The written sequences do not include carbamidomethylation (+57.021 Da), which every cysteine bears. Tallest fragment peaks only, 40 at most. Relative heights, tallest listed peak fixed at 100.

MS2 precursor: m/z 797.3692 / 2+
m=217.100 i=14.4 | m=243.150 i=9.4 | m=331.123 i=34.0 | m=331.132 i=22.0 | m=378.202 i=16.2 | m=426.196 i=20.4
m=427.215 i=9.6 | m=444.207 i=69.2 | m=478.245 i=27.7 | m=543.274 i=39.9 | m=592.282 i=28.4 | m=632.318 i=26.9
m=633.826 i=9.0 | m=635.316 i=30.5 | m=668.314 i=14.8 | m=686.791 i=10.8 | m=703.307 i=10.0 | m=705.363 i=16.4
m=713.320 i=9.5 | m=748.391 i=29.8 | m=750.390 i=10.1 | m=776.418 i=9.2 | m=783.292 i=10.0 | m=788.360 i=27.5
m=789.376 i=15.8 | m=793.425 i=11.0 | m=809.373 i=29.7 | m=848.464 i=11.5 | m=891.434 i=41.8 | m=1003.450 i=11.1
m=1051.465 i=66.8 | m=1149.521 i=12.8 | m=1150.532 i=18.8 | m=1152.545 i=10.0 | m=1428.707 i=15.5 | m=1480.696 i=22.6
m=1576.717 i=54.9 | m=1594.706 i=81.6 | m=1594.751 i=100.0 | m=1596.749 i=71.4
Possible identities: {"NTDLVCDAINTAMR": 0.99}
Modifications: only the fixed ones | Chemical formula: C63H108N20O24S2 | Theoretical neutral mass: 1592.7287 Da | Intensity explained: 40% | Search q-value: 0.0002 | Source protein: NIF system FeS cluster assembly NifU N-terminal domain-containing protein (Amuc_1902, B2UNK0) | Residues: 101-114
Peak identities: 478.245 (y4), 592.282 (y5 +N), 705.363 (y6 +I), 776.418 (y7 +A), 891.434 (y8 +D), 1051.465 (y9 +C), 1150.532 (y10 +V), 632.318 (y11++ +L), 331.123 (b3 +NTD), 444.207 (b4 +L), 543.274 (b5 +V), 703.307 (b6 +C), 426.196 (b4-H2O), 788.360 (prec-H2O++)

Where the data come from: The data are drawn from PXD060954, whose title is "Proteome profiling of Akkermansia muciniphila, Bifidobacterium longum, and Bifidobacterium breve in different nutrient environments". The sample was taken from Akkermansia muciniphila ATCC BAA-835. enzyme=trypsin. The peptides were measured on timsTOF Pro.